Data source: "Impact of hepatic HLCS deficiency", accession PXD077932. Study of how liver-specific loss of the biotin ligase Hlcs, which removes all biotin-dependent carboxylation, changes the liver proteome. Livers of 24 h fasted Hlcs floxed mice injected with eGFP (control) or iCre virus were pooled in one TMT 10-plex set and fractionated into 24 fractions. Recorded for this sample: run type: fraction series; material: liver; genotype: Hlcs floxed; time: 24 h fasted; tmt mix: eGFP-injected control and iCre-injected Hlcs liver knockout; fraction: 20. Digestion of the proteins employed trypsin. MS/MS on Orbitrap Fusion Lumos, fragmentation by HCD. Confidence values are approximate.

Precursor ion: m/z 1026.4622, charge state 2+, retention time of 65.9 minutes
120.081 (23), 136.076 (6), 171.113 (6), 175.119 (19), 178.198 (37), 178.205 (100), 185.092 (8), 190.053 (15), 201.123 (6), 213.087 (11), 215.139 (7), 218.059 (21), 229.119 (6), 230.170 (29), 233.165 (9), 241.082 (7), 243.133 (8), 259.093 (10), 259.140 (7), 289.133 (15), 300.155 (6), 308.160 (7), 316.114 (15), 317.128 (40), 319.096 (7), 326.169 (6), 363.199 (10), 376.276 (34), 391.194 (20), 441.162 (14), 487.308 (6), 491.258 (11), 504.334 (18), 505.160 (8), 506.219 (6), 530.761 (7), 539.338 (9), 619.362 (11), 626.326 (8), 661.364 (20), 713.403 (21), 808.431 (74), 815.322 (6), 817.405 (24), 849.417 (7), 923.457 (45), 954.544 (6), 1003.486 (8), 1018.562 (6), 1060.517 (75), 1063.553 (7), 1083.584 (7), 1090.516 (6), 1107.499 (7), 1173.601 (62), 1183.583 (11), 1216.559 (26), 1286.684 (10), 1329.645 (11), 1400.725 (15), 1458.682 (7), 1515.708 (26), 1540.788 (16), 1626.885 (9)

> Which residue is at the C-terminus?
It is arginine (R).

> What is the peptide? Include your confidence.
[Acetyl]-M[Oxidation]EEGM[Oxidation]NILHDFGIQSTR (prob. 99%)

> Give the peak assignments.
y1 = 175.12 | y3 = 363.20 | y4 = 491.26 | y6 = 661.36 | y7 = 808.43 | y8 = 923.46 | y9 = 1060.52 | y9++ = 530.76 | y10 = 1173.60 | y11 = 1286.68 | y12 = 1400.73 | b1 = 190.05 | b2 = 319.10 | b4 = 505.16 | y2-NH3 = 259.14 | y14-CH4SO = 1540.79 | b4-CH4SO = 441.16 | b7-CH4SO = 815.32 | internal EEG = 316.11 | immonium F = 120.08

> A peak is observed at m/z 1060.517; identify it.
Identity of m/z 1060.517: y9 - the last 9 residues (HDFGIQSTR), charge 1+.

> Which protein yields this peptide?
Glucose-6-phosphatase catalytic subunit 1 (G6pc1, P35576), residues 1 to 17.

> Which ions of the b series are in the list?
b1, b2 and b4.